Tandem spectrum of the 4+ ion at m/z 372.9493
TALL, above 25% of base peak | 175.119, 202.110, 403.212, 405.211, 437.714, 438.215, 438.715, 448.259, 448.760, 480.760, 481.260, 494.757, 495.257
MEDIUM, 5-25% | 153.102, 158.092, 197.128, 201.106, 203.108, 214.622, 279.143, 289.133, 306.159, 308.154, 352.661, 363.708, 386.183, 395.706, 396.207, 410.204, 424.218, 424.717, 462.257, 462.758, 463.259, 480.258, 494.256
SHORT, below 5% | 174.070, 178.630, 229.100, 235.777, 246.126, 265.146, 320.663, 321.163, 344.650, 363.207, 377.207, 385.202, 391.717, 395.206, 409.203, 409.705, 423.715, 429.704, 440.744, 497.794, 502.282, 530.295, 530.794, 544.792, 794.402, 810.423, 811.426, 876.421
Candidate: RRDEM[Oxidation]LGLVPMR
Conf.: 0.99
Modifications: oxidation on M5; Mass error: -1.3 ppm; Matched intensity: 34%; Bonds covered: 9 of 11; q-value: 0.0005; Organism: Homo sapiens; Precursor neutral mass: 1487.768 Da; Order not shown by the fragments: R1-D3
Peak labels: 158.092 is y1-NH3, 175.119 is y1, 202.110 is y3^2, 214.622 is b3^2, 279.143 is b4^2, 289.133 is y2-NH3, 306.159 is y2, 352.661 is b5^2, 385.202 is y3-H2O, 386.183 is y3-NH3, 403.212 is y3, 409.203 is b6^2, 437.714 is b7^2, 494.256 is b8^2, 502.282 is y4, 810.423 is b7-CH4SO

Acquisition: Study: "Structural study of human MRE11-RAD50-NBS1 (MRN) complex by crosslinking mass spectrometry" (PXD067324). The sample derives from Homo sapiens. Crosslinking mass spectrometry of purified recombinant human MRE11-RAD50-NBS1 (MRN) complex bound to DNA in the presence of ATM, to support cryo-EM structural models of DNA end sensing. One crosslinked gel sample was injected twice with two stepped collision energy settings. Protein digestion was performed with trypsin. The instrument was Orbitrap Exploris 480. The peak lists were processed by MaxQuant, which moves fragments of known charge to their 1+ m/z.